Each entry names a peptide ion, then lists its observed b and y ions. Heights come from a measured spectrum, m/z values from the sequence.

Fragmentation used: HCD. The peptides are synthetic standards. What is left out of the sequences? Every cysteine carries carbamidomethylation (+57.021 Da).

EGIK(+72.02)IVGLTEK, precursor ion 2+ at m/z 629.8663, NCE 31
147.113 51.4 "y1", 187.071 42.2 "b2", 276.155 39.5 "y2", 377.203 24.9 "y3", 480.292 9.0 "y8^2+", 490.287 5.7 "y4", 500.271 34.3 "b4", 536.834 6.9 "y9^2+"
547.309 91.1 "y5", 565.345 3.9 "y10^2+", 613.356 24.2 "b5", 646.377 100.0 "y6", 759.461 87.7 "y7", 769.445 2.1 "b7", 959.577 42.7 "y8", 1072.661 0.6 "y9"

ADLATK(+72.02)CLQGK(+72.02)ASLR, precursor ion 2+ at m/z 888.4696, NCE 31
175.119 10.6 "y1", 187.071 1.1 "b2", 288.203 3.5 "y2", 300.155 6.1 "b3", 375.235 3.2 "y3", 416.238 1.8 "y7^2+", 446.272 4.7 "y4", 472.240 3.6 "b5"
652.853 0.6 "y10^2+", 665.837 0.2 "b11^2+", 672.356 1.3 "b6", 703.410 10.3 "y6", 831.468 7.3 "y7", 944.552 4.7 "y8", 945.471 100.0 "b8", 1073.530 1.0 "b9"
1304.699 0.5 "y10"

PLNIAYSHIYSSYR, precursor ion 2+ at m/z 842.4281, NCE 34
175.119 55.8 "y1", 211.144 32.9 "b2", 325.187 91.1 "b3", 338.182 8.3 "y2", 425.214 7.2 "y3", 438.271 14.6 "b4", 463.230 4.7 "y7^2+", 509.308 12.6 "b5"
512.246 11.4 "y4", 588.278 7.6 "y9^2+", 623.796 7.7 "y10^2+", 675.310 26.4 "y5", 680.338 7.3 "y11^2+", 737.360 10.6 "y12^2+", 788.394 16.3 "y6", 925.453 31.7 "y7"
1012.485 64.1 "y8", 1175.548 75.4 "y9", 1246.585 100.0 "y10", 1359.669 25.3 "y11", 1473.712 24.5 "y12", 1586.796 5.8 "y13"

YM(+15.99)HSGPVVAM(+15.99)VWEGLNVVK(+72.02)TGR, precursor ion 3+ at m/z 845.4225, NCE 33
175.119 9.4 "y1", 232.140 9.1 "y2", 311.106 3.6 "b2", 333.188 21.1 "y3", 394.673 2.8 "b7^2+", 444.208 8.6 "b8^2+", 448.165 5.1 "b3", 479.726 26.3 "b9^2+"
533.304 31.6 "y4", 535.197 5.2 "b4", 553.244 18.8 "b10^2+", 592.218 4.1 "b5", 602.778 4.9 "b11^2+", 632.373 49.7 "y5", 695.818 3.4 "b12^2+", 731.441 17.7 "y6"
760.339 9.2 "b13^2+", 788.340 21.0 "b7", 788.850 2.8 "b14^2+", 845.484 61.4 "y7", 887.408 22.4 "b8", 958.445 20.2 "b9", 958.568 13.4 "y8", 1015.589 100.0 "y9"
1105.480 18.2 "b10", 1144.632 61.5 "y10", 1204.549 14.2 "b11", 1330.711 50.0 "y11", 1429.780 15.1 "y12"

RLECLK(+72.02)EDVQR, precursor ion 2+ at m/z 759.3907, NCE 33
175.119 74.8 "y1", 303.178 6.0 "y2", 399.235 16.6 "b3", 402.246 100.0 "y3", 517.273 17.9 "y4", 646.315 6.9 "y5", 846.432 5.5 "y6", 959.516 5.2 "y7"

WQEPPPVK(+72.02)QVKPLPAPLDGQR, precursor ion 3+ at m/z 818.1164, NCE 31
175.119 19.4 "y1", 303.178 1.7 "y2", 315.145 41.3 "b2", 343.185 15.0 "y6^2+", 360.199 38.5 "y3", 378.704 2.5 "y7^2+", 427.230 13.2 "y8^2+", 444.188 19.2 "b3"
483.772 4.0 "y9^2+", 685.363 2.7 "y6", 695.380 12.2 "b11^2+", 756.400 10.3 "y7", 834.414 5.8 "b7", 853.453 13.8 "y8", 908.028 7.4 "y16^2+", 956.554 40.7 "y17^2+"
1005.081 100.0 "y18^2+", 1063.589 41.7 "y10", 1069.602 6.7 "y19^2+", 1191.684 11.6 "y11", 1290.753 10.6 "y12", 1418.811 1.0 "y13"